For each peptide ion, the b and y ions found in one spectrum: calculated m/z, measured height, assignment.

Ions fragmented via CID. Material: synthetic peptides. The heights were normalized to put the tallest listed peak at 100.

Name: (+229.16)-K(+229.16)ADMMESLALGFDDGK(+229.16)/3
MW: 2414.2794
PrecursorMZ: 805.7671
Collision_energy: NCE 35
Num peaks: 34
329.736 1 b2²⁺
376.276 5 y1
387.250 18 b3²⁺
433.297 25 y2
434.224 5 y6²⁺
452.770 2 b4²⁺
490.766 5 y7²⁺
548.324 18 y3
582.827 16 y9²⁺
587.428 1 b1
626.343 20 y10²⁺
658.465 1 b2
663.351 24 y4
682.870 32 b8²⁺
718.388 100 b9²⁺
756.384 1 y12²⁺
773.492 10 b3
774.930 60 b10²⁺
810.419 11 y5
867.441 72 y6
876.975 16 b12²⁺
904.533 1 b4
934.489 18 b13²⁺
980.525 22 y7
992.002 20 b14²⁺
1020.513 5 b15²⁺
1035.573 2 b5
1051.562 14 y8
1164.646 3 y9
1251.678 4 y10
1364.732 2 b8
1380.721 1 y11
1435.769 4 b9
1642.802 2 y13

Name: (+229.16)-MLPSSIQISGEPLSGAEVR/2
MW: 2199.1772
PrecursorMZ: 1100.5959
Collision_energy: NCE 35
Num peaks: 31
361.211 27 b1
403.230 1 y3
474.295 55 b2
531.289 7 y5
571.348 1 b3
618.321 6 y6
658.380 7 b4
728.394 2 y14²⁺
731.405 2 y7
745.412 19 b5
828.457 100 y8
858.496 17 b6
920.494 7 y18²⁺
957.500 5 y9
986.554 48 b7
1014.521 25 y10
1101.553 3 y11
1186.670 13 b9
1214.638 22 y12
1243.692 4 b10
1342.696 31 y13
1372.734 55 b11
1455.780 11 y14
1542.812 8 y15
1582.871 5 b13
1629.844 6 y16
1669.903 2 b14
1726.897 96 y17
1797.962 2 b16
1839.981 15 y18
1927.004 8 b17

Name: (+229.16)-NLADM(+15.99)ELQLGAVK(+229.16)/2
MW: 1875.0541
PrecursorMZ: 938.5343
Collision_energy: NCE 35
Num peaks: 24
344.213 13 b1
376.276 39 y1
457.297 15 b2
475.344 18 y2
528.334 15 b3
546.381 11 y3
603.403 43 y4
643.361 100 b4
716.487 27 y5
790.397 4 b5
844.545 19 y6
919.439 12 b6
957.629 18 y7
1032.523 11 b7
1086.672 10 y8
1160.582 15 b8
1233.707 38 y9
1273.666 18 b9
1330.687 7 b10
1348.734 10 y10
1401.724 11 b11
1419.771 8 y11
1500.793 14 b12
1532.856 4 y12

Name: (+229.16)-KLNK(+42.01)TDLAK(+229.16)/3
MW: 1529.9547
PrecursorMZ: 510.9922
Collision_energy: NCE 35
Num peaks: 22
280.702 2 y3²⁺
338.216 2 y4²⁺
358.265 2 b1
376.276 100 y1
378.252 31 b4²⁺
388.739 4 y5²⁺
428.776 44 b5²⁺
447.313 98 y2
471.349 6 b2
473.792 6 y6²⁺
486.290 65 b6²⁺
530.814 5 y7²⁺
542.832 83 b7²⁺
560.397 36 y3
578.350 84 b8²⁺
585.392 3 b3
587.356 2 y8²⁺
675.424 27 y4
755.498 4 b4
776.472 9 y5
856.545 2 b5
971.572 1 b6

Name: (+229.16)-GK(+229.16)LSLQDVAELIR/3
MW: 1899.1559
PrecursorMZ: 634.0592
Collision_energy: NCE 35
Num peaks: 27
288.203 2 y2
322.728 4 b2²⁺
379.270 6 b3²⁺
401.287 14 y3
408.235 5 y7²⁺
422.786 15 b4²⁺
479.328 10 b5²⁺
528.806 1 y9²⁺
530.330 5 y4
543.358 25 b6²⁺
572.322 2 y10²⁺
600.871 91 b7²⁺
601.367 78 y5
650.405 24 b8²⁺
685.924 34 b9²⁺
700.435 40 y6
750.445 100 b10²⁺
757.534 2 b3
806.987 41 b11²⁺
815.462 12 y7
844.566 2 b4
863.529 17 b12²⁺
943.521 8 y8
957.650 2 b5
1056.605 4 y9
1143.637 4 y10
1256.721 2 y11

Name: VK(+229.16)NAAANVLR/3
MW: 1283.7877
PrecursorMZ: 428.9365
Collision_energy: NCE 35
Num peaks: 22
175.119 25 y1
229.170 3 b2²⁺
251.161 1 y4²⁺
286.679 52 y5²⁺
288.203 20 y2
322.198 96 y6²⁺
357.716 91 y7²⁺
387.271 14 y3
392.748 31 b6²⁺
414.738 83 y8²⁺
449.769 7 b7²⁺
457.334 34 b2
499.303 17 b8²⁺
501.314 43 y4
555.845 11 b9²⁺
571.377 28 b3
572.352 100 y5
593.367 6 y9²⁺
642.414 7 b4
643.389 93 y6
713.451 2 b5
714.426 4 y7

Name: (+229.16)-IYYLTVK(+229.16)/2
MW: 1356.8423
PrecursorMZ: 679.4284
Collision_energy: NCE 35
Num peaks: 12
343.254 54 b1
376.276 52 y1
475.344 34 y2
506.318 50 b2
576.392 61 y3
669.381 33 b3
689.476 42 y4
782.465 41 b4
852.539 57 y5
883.513 25 b5
982.581 13 b6
1015.603 100 y6

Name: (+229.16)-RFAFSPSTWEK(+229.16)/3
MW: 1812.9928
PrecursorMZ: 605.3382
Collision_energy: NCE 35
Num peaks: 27
193.639 5 b1²⁺
302.692 2 b3²⁺
346.202 5 y3²⁺
376.276 81 y1
386.271 6 b1
396.726 6 y4²⁺
419.742 25 b5²⁺
440.242 6 y5²⁺
468.269 11 b6²⁺
488.769 16 y6²⁺
505.318 100 y2
511.785 52 b7²⁺
532.285 10 y7²⁺
533.340 5 b2
562.309 78 b8²⁺
641.337 19 y9²⁺
655.348 43 b9²⁺
691.398 68 y3
719.869 59 b10²⁺
751.445 8 b4
792.445 30 y4
838.477 14 b5
879.477 16 y5
976.530 11 y6
1022.562 6 b7
1063.562 2 y7
1123.610 11 b8

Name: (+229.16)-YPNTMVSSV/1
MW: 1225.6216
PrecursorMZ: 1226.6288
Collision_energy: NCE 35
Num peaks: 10
393.234 19 b1
490.286 2 b2
604.329 10 b3
623.307 1 y6
705.377 20 b4
834.403 49 y8
836.417 73 b5
935.486 100 b6
1022.518 53 b7
1109.550 35 b8

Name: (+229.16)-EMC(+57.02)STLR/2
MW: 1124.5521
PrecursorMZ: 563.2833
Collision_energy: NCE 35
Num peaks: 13
175.119 33 y1
288.203 12 y2
359.213 43 b1
384.181 1 y6²⁺
389.251 10 y3
476.283 15 y4
490.253 29 b2
636.313 19 y5
650.284 39 b3
737.316 32 b4
767.354 66 y6
838.364 100 b5
951.448 65 b6

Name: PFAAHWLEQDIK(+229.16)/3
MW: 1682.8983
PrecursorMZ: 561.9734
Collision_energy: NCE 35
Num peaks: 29
245.128 6 b2
316.166 2 b3
355.674 8 b6²⁺
366.726 4 y4²⁺
376.276 90 y1
387.203 2 b4
412.216 9 b7²⁺
431.248 3 y5²⁺
476.737 16 b8²⁺
487.790 4 y6²⁺
489.360 37 y2
524.262 14 b5
540.767 44 b9²⁺
580.829 6 y7²⁺
598.280 100 b10²⁺
604.387 33 y3
649.359 5 y8²⁺
654.822 22 b11²⁺
684.877 8 y9²⁺
710.341 7 b6
720.396 35 y10²⁺
732.445 13 y4
793.930 13 y11²⁺
823.425 11 b7
861.488 7 y5
952.468 12 b8
974.572 2 y6
1080.526 1 b9
1195.553 4 b10

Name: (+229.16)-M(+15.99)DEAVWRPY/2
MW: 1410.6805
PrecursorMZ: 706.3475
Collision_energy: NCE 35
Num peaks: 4
492.233 25 b2
567.284 100 b7²⁺
791.420 50 y6
920.462 75 y7

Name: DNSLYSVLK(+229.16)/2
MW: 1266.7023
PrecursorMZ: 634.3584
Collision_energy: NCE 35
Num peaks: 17
230.077 6 b2
317.109 2 b3
376.276 47 y1
430.193 5 b4
476.307 1 y6²⁺
489.360 100 y2
519.823 1 y7²⁺
576.845 2 y8²⁺
588.428 13 y3
593.257 14 b5
675.460 39 y4
680.289 5 b6
779.357 19 b7
838.524 27 y5
892.441 14 b8
951.608 3 y6
1038.640 2 y7

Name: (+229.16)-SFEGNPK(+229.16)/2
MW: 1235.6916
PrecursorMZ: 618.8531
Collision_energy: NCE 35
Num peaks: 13
317.202 16 b1
376.276 33 y1
460.756 2 y6²⁺
464.271 13 b2
473.328 100 y2
587.371 57 y3
593.313 45 b3
644.393 46 y4
650.335 13 b4
764.378 63 b5
773.435 18 y5
861.430 5 b6
920.504 20 y6